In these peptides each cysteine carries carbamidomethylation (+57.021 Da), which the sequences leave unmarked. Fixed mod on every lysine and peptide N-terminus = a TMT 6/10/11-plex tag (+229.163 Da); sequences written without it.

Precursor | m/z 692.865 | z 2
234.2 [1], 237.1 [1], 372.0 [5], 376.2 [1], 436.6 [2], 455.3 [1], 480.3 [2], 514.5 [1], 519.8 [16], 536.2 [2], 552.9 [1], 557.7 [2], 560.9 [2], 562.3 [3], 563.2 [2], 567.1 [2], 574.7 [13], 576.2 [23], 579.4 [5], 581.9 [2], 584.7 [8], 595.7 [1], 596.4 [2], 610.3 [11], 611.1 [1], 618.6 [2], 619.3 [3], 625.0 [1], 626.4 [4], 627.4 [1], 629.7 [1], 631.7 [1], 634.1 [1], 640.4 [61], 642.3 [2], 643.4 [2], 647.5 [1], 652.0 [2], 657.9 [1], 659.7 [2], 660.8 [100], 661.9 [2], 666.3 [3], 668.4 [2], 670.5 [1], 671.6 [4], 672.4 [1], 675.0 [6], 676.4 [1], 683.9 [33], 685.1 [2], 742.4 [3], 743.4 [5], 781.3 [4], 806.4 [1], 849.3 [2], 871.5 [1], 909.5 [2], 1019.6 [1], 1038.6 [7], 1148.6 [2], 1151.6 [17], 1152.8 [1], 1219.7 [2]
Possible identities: {"IHVSDQELQS": "99%"}
Calculated monoisotopic mass: 1383.7197 Da
Explained intensity: 43%
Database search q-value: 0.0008
Protein: Ubiquitin-like modifier-activating enzyme 1 (Uba1, Q5U300)
Protein positions: 807-816
Cleavage: one end was not made by the enzyme
Matched peaks:
- 579.4: b3
- 666.3: b4
- 781.3: b5
- 909.5: b6
- 1038.6: b7
- 519.8: b7++
- 1151.6: b8
- 576.2: b8++
- 640.4: b9++
- 683.9: prec-H2O++
- 1152.8: b8 iso1

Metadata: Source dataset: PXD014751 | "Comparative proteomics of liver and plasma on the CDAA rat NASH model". The sample analysed here came from Rattus norvegicus. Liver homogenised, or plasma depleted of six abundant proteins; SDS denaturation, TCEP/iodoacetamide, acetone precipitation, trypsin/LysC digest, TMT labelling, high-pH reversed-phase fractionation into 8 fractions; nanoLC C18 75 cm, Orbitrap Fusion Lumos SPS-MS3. Recorded for this sample: strain: Han Wistar (RjHan:WI); time: 12 weeks on diet; diet: CDAA and CSAA animals mixed in one TMT plex. The digest was prepared with trypsin. Spectra were recorded on Orbitrap Fusion Lumos using CID fragmentation. MS2 resolution: low (0.5 m/z tolerance).